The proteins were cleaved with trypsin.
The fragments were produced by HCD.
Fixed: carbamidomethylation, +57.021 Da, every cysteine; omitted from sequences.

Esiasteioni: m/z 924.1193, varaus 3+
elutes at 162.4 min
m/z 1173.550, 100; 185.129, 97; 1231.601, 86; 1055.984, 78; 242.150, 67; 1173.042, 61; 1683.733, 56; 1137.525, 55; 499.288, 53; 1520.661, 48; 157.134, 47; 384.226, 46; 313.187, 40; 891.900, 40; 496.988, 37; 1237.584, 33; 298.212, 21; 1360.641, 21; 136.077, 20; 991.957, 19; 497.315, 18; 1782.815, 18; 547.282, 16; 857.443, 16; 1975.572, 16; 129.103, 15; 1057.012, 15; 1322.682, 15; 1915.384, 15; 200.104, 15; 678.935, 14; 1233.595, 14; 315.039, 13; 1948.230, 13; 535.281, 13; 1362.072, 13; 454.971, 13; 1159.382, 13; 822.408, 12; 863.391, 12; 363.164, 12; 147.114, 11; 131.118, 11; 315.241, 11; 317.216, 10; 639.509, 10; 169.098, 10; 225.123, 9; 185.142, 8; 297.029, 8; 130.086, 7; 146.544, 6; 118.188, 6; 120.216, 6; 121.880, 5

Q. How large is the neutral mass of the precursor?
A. It comes to 2769.336 Da, via (m/z − 1.00728) × 3.

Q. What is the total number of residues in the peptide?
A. The peptide has 25 residues.

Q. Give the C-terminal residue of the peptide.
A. Residue: lysine (K).

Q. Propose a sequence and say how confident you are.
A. LAIQAYGASIVYCEPSDESRENVAK
Confidence in the match: confident, 99%
Next best: none

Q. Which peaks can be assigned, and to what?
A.
129.103 y1-H2O+
130.086 y1-NH3+
136.077 imm Y
147.114 y1+
157.134 a2+
185.129 b2+
200.104 QA internal
242.150 IQ internal
298.212 b3+
313.187 AIQ internal
317.216 y3+
384.226 AIQA internal
497.315 b5+
857.443 b9-H2O+
891.900 y15++
991.957 y17++
1055.984 y19++
1137.525 y20++
1173.042 y21++
1173.550 y21++ M+1
1231.601 y11+
1360.641 y12+
1520.661 y13+
1683.733 y14+
1782.815 y15+

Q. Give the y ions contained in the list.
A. y1, y3, y11, y12, y13, y14, y15, y17, y19, y20 and y21.

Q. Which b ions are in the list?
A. b2, b3 and b5.